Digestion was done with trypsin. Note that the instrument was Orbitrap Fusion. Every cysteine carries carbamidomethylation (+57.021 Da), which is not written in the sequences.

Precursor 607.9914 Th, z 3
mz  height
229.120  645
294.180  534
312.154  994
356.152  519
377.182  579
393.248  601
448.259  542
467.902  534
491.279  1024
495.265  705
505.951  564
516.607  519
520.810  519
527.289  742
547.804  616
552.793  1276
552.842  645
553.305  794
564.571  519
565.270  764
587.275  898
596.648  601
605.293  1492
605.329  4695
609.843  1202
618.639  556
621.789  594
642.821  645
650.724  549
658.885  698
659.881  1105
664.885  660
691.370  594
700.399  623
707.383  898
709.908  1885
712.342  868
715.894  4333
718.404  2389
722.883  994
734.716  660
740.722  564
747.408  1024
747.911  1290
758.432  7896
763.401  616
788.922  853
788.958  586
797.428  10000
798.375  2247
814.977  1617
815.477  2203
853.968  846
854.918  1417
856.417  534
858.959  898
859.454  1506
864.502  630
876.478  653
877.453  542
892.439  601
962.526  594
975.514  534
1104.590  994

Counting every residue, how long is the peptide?
It contains 15 residues.

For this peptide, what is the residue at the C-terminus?
Lysine, symbol K.

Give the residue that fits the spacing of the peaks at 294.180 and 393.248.
The difference is 99.068, which corresponds to valine (V), residue mass 99.068.

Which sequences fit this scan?
DLYNVIKEELPDVFK, almost certain, 99%

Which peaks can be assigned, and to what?
  797.43 y13^2+
  605.33 y5
  715.89 y12^2+
  718.40 y6
  605.29 b5
  312.15 int. PDV
  1104.59 y9
  587.28 b5-H2O
  707.38 y12-NH3^2+
  788.92 y13-NH3^2+
  853.97 y14^2+
  229.12 b2
  700.40 y6-H2O
  393.25 y3
  377.18 int. YNV
  294.18 y2
  975.51 b8